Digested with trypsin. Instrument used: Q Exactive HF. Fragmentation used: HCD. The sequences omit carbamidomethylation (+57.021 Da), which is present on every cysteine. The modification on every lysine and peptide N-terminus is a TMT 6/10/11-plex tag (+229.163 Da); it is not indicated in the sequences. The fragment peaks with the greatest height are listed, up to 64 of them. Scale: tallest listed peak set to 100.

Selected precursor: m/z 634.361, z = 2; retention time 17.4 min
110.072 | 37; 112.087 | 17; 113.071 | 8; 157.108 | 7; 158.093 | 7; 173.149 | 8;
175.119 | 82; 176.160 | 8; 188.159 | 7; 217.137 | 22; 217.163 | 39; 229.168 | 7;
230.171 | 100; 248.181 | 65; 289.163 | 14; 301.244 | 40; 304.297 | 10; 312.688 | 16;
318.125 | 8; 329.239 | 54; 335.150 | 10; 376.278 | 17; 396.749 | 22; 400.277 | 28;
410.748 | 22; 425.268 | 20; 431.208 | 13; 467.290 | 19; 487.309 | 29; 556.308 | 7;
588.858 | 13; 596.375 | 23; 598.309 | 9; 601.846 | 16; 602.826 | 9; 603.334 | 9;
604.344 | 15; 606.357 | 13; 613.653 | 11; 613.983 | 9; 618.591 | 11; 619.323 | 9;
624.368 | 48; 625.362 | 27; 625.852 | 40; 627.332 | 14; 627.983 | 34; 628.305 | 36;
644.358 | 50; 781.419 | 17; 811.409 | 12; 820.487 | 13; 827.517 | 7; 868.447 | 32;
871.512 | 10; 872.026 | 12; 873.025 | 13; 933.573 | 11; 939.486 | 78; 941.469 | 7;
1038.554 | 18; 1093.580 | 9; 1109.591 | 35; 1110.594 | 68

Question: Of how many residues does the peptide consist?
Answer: The peptide has 9 residues.

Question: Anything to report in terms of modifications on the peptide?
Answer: The answer is no.

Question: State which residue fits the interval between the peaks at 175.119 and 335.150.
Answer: Observed 160.031, residue mass 160.031, matched to cysteine (C) with carbamidomethylation.

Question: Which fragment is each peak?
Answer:
230.171  tag ion
175.119  y1
939.486  y8
329.239  b1
644.358  y5
624.368  b4
301.244  a1
625.852  precursor-NH3^2+
110.072  imm H
868.447  y7
487.309  b3
400.277  b2
625.362  precursor-H2O^2+
596.375  a4
410.748  b6^2+
467.290  b7^2+
112.087  imm R-NH3
781.419  y6
312.688  b4^2+
627.332  y5-NH3
431.208  y3-NH3
606.357  b4-H2O
820.487  b6
933.573  b7
335.150  y2
318.125  y2-NH3
158.093  y1-NH3
157.108  y1-H2O

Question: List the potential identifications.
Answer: VASHPVLCR, probability 99%

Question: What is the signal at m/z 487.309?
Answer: m/z 487.309: b3, the first 3 residues (VAS), charge 1+.

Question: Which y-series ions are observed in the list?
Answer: y1, y2, y5, y6, y7 and y8.